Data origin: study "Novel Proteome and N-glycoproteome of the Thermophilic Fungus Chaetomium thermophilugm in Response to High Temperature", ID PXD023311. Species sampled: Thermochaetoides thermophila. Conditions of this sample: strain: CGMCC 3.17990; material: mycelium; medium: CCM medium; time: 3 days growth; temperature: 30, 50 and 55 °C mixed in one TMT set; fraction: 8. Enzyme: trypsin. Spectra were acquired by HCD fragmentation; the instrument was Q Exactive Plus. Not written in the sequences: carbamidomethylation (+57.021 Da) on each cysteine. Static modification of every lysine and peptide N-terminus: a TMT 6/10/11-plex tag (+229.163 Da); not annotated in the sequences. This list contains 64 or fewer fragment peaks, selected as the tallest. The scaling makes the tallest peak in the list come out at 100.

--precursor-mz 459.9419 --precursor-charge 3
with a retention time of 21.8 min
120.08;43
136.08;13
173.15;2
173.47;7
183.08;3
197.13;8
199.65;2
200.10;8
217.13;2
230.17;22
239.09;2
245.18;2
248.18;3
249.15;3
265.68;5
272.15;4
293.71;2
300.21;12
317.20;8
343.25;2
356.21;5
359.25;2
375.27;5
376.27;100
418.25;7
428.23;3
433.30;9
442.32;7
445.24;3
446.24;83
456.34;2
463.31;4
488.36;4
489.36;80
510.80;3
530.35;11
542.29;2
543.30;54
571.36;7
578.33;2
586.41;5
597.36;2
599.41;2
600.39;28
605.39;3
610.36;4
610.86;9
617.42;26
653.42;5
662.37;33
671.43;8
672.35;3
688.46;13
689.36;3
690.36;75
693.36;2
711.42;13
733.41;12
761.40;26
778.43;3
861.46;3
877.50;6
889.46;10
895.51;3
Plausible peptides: {"SEPFAQLK": "firm"}
Precursor error: -2.2 ppm; Matched intensity: 77%; Bond coverage: 7 of 7; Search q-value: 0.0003; Measured neutral mass: 1376.804 Da
Fragment annotation:
376.27,y1
489.36,y2
245.18,y2^2+
617.42,y3
688.46,y4
317.20,b1
446.24,b2
543.30,b3
690.36,b4
761.40,b5
889.46,b6
359.25,y1-17
599.41,y3-18
600.39,y3-17
671.43,y4-17
428.23,b2-18
672.35,b4-18
418.25,a2
662.37,a4
733.41,a5
861.46,a6
200.10,int AQ
120.08,Imm-F
230.17,tag ion